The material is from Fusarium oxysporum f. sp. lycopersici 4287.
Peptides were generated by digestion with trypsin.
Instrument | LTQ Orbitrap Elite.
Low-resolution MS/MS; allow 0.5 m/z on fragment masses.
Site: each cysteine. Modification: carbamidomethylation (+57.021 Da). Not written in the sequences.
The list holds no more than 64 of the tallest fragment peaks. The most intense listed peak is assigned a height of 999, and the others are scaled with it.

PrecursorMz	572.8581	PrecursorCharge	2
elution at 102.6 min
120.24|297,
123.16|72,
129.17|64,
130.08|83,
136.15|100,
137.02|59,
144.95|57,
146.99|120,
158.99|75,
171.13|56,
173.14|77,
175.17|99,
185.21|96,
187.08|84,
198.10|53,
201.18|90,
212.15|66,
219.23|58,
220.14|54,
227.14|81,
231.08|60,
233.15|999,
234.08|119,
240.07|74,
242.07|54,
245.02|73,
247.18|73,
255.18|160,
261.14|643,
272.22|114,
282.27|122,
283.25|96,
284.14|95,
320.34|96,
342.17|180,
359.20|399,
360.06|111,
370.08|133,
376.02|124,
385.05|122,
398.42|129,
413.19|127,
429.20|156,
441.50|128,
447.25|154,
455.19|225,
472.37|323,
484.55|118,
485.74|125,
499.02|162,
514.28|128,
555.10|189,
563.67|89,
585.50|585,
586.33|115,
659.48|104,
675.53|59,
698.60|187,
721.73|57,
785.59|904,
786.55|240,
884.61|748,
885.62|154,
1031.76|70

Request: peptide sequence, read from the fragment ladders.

The uncharged mass of the precursor at m/z 572.8581 (2+) is 1143.702 Da.

From the C-terminus, the y series, with water plus one proton (19.018) as its origin:
y1 175.17: +156.15 = R
y2 272.22: +97.05 = P
y3 359.20: +86.98 = S
y4 472.37: +113.17 = L/I
y5 585.50: +113.13 = L/I
y6 698.60: +113.10 = L/I
y7 785.59: +86.99 = S
y8 884.61: +99.02 = V
y9 1031.76: +147.15 = F
Delta (MH+ - last y): 112.95 = L/I

Reading from the N-terminal end, the b series starts at a proton (1.007):
b2 261.14: +260.13 = tentatively E + M, or F + L/I, or L/I + M(+15.99), or P + Y, order unknown
b? 447.25: +186.11 = tentatively W, or A + D, or E + G, or S + V, order unknown

The matched peptide is LFVSILLSPR, calculated mass 1143.702 Da. The steps do not tell L from I, so the letters chosen there are not shown by the ladders.

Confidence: 99%
Assignments:
m/z 233.15: a2
m/z 785.59: y7
m/z 884.61: y8
m/z 261.14: b2
m/z 585.50: y5
m/z 359.20: y3
m/z 472.37: y4
m/z 120.24: immonium F
m/z 698.60: y6
m/z 342.17: b3-H2O or y3-NH3
m/z 255.18: y2-NH3
m/z 429.20: b4-H2O
m/z 885.62: y8 isotope
m/z 447.25: b4
m/z 586.33: y5 isotope
m/z 272.22: y2
m/z 360.06: y3 isotope
m/z 175.17: y1
m/z 1031.76: y9